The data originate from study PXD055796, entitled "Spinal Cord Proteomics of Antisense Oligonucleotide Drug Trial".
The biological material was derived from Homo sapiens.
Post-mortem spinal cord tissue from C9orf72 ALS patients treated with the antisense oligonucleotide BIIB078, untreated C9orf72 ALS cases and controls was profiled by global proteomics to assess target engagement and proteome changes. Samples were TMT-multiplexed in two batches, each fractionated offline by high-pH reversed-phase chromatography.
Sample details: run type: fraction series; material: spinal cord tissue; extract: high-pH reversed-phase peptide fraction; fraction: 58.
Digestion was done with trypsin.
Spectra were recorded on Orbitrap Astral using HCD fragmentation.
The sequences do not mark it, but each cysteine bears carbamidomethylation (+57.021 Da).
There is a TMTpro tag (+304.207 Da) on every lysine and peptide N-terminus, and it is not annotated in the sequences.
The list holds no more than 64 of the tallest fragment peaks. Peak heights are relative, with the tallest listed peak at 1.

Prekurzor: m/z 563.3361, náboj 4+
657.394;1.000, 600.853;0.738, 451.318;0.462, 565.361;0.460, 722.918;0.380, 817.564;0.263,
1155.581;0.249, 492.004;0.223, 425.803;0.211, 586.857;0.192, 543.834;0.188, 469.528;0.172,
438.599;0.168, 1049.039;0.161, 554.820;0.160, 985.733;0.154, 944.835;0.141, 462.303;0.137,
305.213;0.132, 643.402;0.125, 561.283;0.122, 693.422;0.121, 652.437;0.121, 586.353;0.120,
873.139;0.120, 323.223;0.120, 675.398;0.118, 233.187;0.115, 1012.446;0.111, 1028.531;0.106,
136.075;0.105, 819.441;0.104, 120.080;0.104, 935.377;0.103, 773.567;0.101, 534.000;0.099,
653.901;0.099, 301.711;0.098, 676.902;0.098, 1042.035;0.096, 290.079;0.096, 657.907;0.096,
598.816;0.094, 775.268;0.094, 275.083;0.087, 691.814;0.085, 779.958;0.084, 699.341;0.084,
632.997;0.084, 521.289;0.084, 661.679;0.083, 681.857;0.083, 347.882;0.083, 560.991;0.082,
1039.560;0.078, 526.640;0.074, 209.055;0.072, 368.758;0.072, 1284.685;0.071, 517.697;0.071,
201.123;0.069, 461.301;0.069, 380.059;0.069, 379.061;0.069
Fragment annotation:
  451.318 y1 +K
  565.361 y2 +N
  693.422 y3 +Q
  462.303 b2^2 +KW
  543.834 b3^2 +Y
  600.853 b4^2 +N
  657.394 b5^2 +L
  722.918 b6^2 +M
  136.075 Imm-Y
  305.213 whole tag
Likeliest peptide: KWYNLMIQNK (confidence 99%)
Modified residues: only the fixed ones
Molecular formula: C86[13C]21H171N19[15N]6O24S
Error: -1.0 ppm
Backbone bonds with an ion: 8 of 9
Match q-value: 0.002
Protein's organism: Homo sapiens
Measured neutral mass: 2249.315 Da